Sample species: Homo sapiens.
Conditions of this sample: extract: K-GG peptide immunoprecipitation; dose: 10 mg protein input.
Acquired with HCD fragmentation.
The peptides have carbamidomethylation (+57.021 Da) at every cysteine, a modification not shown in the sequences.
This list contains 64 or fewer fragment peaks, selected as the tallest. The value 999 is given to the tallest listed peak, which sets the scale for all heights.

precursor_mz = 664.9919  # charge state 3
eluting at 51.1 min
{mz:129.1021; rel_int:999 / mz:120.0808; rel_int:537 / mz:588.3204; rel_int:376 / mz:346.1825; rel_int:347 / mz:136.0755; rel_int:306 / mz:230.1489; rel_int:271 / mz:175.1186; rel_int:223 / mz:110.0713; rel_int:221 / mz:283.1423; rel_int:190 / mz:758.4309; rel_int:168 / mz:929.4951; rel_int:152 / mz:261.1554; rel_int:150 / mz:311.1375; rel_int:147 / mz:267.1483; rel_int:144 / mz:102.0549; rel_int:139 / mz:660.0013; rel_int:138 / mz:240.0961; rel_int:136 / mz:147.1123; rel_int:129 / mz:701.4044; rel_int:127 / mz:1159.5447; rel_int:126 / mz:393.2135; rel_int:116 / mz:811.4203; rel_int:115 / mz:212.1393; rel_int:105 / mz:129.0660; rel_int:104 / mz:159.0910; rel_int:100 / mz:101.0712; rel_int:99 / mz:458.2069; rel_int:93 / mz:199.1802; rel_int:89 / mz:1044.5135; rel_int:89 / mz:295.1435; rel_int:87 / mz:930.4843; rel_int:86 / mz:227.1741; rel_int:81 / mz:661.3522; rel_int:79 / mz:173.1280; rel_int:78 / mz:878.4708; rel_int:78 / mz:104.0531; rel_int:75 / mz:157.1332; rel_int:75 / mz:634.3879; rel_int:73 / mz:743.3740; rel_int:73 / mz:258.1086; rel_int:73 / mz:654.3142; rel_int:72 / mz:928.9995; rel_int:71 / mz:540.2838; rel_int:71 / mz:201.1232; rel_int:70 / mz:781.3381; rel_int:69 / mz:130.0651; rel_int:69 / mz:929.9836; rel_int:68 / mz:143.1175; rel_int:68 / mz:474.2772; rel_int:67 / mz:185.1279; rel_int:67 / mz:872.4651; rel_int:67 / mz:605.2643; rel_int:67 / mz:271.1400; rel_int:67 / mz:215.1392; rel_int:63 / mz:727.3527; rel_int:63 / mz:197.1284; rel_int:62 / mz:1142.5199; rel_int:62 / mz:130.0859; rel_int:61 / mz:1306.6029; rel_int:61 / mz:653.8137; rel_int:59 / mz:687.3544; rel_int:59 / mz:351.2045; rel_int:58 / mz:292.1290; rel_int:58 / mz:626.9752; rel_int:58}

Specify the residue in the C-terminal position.
Asparagine, N.

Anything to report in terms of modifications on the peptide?
Modifications to report: none.

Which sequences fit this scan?
TKYFFFDDGNGLKGNRN
Conf.: confident, 99%
Alternative assignments: none found

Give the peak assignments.
- 588.3204: y5
- 701.4044: y6
- 351.2045: y6++
- 758.4309: y7
- 872.4651: y8
- 929.4951: y9
- 1044.5135: y10
- 1159.5447: y11
- 1306.6029: y12
- 653.8137: y12++
- 727.3527: y13++
- 230.1489: b2
- 393.2135: b3
- 540.2838: b4
- 687.3544: b5
- 1142.5199: y11-NH3
- 212.1393: b2-H2O
- 458.2069: int YFF
- 120.0808: Imm-F
- 136.0755: Imm-Y
- 654.3142: y12++ M+1

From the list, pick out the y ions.
y5, y6, y7, y8, y9, y10, y11, y12 and y13.

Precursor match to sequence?
Theory gives m/z 664.9903; the error is then +2.5 ppm.

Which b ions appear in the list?
b2, b3, b4 and b5.